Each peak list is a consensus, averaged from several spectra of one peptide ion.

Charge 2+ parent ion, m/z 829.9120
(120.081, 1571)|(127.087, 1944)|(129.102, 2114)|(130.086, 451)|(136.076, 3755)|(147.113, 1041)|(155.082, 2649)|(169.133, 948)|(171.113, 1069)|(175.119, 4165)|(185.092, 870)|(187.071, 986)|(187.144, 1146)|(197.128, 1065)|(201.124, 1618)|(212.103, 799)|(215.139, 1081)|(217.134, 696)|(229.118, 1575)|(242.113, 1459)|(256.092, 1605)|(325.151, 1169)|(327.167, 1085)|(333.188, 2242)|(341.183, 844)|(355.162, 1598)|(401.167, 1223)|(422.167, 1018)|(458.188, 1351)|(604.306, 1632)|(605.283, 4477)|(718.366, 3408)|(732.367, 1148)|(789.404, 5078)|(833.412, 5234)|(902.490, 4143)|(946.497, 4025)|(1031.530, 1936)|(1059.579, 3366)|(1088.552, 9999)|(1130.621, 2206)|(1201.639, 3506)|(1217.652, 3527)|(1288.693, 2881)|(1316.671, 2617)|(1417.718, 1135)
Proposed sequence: GPSTDLGELALGQNMR
P(correct): 99%
Chemical formula: C68H115N21O25S
Backbone bonds with an ion: 11 of 15
Source protein: DNA-directed RNA polymerase subunit beta (rpoB, P0A8V2)
Protein positions: 786-801
Organism: Escherichia coli
Matched peaks: a(2) 127.087, b(2) 155.082, int. LG 171.113, y(1) 175.119, int. PS 185.092, int. GE 187.071, int. DL-CO 201.124, int. DL 229.118, b(3) 242.113, b(4)-H2O 325.151, int. PSTD 401.167, b(5) 458.188, y(5) 605.283, y(6) 718.366, y(7) 789.404, y(8) 902.490, y(9) 1031.530, y(10) 1088.552, y(11) 1201.639, y(12) 1316.671, y(13) 1417.718

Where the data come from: The analysed material came from Escherichia coli. Which fragmentation method? HCD.